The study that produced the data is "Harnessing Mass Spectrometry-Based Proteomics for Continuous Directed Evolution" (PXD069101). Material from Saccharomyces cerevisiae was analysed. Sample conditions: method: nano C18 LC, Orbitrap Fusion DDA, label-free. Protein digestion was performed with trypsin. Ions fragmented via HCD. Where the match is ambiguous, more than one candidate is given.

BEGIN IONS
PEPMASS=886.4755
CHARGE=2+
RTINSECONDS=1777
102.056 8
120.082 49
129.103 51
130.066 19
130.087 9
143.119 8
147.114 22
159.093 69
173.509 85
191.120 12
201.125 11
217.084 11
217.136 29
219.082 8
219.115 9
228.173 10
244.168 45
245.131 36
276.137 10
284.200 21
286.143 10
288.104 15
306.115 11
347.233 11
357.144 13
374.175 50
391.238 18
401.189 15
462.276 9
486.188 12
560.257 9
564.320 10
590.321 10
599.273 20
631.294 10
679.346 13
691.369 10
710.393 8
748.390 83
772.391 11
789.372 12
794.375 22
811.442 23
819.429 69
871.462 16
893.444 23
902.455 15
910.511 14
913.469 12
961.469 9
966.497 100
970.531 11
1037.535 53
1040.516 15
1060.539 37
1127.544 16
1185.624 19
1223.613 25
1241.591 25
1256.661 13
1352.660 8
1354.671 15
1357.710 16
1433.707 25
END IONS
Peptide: GILMTASQVVTYDVFK
Assignment confidence: probable
Also possible: n/a
Mods: none | Monoisotopic mass: 1770.9226 Da | Mass error: +7.8 ppm | Bonds covered: 8 of 15 | From protein: Mitochondrial dicarboxylate transporter (DIC1, Q06143) | Observed mass: 1770.936 Da | Residues whose order the peaks leave open: G1-L3, S7-Q8, T11-F15
Peak annotations: {"y1": 147.114, "y6": 772.391, "y7": 871.462, "y8": 970.531, "y10": 1185.624, "y11": 1256.661, "y12": 1357.710, "b3": 284.200, "y1-H2O": 129.103, "y1-NH3": 130.087, "a2": 143.119, "imm(F)": 120.082}